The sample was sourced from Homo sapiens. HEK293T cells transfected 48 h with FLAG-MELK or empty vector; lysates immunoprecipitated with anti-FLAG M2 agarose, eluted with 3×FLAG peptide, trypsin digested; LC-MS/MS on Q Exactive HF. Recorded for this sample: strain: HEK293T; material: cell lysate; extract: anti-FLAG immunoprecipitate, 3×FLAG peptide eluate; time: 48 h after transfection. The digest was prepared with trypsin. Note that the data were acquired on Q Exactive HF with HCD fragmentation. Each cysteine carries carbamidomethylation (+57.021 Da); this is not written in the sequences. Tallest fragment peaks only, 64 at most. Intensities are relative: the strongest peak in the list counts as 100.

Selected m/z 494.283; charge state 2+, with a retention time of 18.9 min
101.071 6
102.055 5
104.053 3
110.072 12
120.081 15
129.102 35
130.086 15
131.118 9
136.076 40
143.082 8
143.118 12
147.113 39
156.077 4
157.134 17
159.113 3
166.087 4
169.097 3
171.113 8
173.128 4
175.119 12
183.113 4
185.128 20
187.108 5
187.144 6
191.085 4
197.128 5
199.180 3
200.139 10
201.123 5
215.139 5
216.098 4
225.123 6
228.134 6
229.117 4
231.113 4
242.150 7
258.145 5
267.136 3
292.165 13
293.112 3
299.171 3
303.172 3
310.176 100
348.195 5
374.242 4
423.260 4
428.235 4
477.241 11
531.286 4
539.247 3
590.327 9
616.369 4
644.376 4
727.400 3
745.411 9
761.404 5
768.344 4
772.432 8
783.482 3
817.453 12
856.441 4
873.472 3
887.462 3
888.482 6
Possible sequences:
1) VAGGLLGSGTR: very likely, 85%
Mods: none
Elemental formula: C41H74N14O14
Calculated mass: 986.5509 Da
Intensity explained: 15%
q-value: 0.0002
Measured neutral mass: 986.551 Da
Order not fixed by the main ion series: G4-L5, G7-T10
Fragment annotation: 175.12 is y1 | 477.24 is y5 | 590.33 is y6 | 817.45 is y9 | 888.48 is y10 | 171.11 is b2 | 228.13 is b3 | 143.12 is a2 | 200.14 is a3
Another precursor seems to contribute: LQELEGAVK/2 at m/z 493.78, with 147.11 is y1 | 242.15 is b2 | 374.24 is y4 | 616.37 is y6 | 745.41 is y7 | 873.47 is y8